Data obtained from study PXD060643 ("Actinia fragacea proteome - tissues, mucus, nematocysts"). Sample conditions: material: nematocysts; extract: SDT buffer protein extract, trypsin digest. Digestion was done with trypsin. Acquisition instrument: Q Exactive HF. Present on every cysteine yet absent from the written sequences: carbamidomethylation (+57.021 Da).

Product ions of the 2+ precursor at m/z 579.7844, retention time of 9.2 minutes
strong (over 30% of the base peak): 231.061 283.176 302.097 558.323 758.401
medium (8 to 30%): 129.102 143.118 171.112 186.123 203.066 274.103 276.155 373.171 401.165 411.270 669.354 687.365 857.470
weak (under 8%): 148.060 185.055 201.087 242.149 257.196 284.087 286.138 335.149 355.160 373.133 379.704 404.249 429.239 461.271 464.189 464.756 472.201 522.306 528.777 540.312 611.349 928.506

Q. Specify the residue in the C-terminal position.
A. Glutamate, written E.

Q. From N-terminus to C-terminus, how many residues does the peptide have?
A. Its length is 11 residues.

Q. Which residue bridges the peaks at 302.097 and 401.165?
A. Spacing 99.068 -> valine (V), residue mass 99.068.

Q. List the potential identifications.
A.
1) DDAVAEPGKKE [99%]

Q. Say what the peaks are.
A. 143.118 -> internal-AV-28, 148.060 -> y1, 171.112 -> internal-AV, 186.123 -> internal-GK, 201.087 -> internal-AE, 203.066 -> a2, 231.061 -> b2, 242.149 -> internal-AVA, 257.196 -> internal-KK, 274.103 -> a3, 276.155 -> y2, 283.176 -> internal-PGK, 284.087 -> b3-18, 286.138 -> internal-DAV, 302.097 -> b3, 355.160 -> internal-AEPG, 373.171 -> a4, 379.704 -> y7^2, 401.165 -> b4, 404.249 -> y3, 411.270 -> internal-PGKK, 429.239 -> y8^2, 461.271 -> y4, 464.756 -> y9^2, 472.201 -> b5, 540.312 -> y5-18, 558.323 -> y5, 669.354 -> y6-18, 687.365 -> y6, 758.401 -> y7, 857.470 -> y8, 928.506 -> y9

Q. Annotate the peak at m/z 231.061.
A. m/z 231.061 represents b2, namely the first 2 residues (DD), charge 1+.

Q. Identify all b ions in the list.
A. b2, b3, b4 and b5.

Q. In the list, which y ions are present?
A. y1, y2, y3, y4, y5, y6, y7, y8 and y9.